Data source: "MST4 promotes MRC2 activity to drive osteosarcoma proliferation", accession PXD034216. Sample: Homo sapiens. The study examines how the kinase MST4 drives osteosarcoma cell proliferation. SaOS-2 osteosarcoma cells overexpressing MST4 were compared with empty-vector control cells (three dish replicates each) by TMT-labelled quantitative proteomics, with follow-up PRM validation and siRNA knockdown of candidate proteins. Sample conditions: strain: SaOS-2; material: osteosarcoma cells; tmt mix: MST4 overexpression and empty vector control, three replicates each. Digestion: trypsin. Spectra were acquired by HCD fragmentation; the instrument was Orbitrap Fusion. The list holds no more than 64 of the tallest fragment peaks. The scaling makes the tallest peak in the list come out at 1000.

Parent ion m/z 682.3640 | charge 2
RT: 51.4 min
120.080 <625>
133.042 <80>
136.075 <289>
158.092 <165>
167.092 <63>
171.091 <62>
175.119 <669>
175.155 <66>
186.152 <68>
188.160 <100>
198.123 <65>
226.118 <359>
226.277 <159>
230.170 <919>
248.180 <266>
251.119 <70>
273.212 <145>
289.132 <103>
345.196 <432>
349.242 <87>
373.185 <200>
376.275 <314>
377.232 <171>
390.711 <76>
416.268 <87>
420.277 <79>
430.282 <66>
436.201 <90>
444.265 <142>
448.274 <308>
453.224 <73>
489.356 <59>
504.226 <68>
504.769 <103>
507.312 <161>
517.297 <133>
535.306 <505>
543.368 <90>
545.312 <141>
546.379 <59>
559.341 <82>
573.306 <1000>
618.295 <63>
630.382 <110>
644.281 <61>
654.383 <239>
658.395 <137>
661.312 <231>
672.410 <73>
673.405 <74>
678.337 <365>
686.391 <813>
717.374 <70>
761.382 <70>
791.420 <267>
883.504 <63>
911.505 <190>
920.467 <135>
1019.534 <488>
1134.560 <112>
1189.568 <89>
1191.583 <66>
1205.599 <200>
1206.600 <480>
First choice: [TMT6plex]-DVEIPQFMR
Chance of being right: 0.99
Calculated mass: 1362.7169 Da; Intensity explained: 59%; Cleavages seen: 6 of 8; Protein: E3 ubiquitin-protein ligase Topors (TOPORS, Q9NS56); Location: 224-232; Organism: Homo sapiens; Precursor neutral mass: 1362.713 Da
Marked peaks:
175.119: y(1)
453.224: y(3)
678.337: y(5)
791.420: y(6)
920.467: y(7)
1019.534: y(8)
345.196: b(1)
444.265: b(2)
573.306: b(3)
686.391: b(4)
911.505: b(6)
158.092: y(1)-NH3
289.132: y(2)-NH3
436.201: y(3)-NH3
661.312: y(5)-NH3
416.268: a(2)
545.312: a(3)
658.395: a(4)
883.504: a(6)
198.123: int. PQ-CO
226.118: int. PQ
373.185: int. PQF
504.226: int. PQFM
120.080: immonium F
230.170: cleaved tag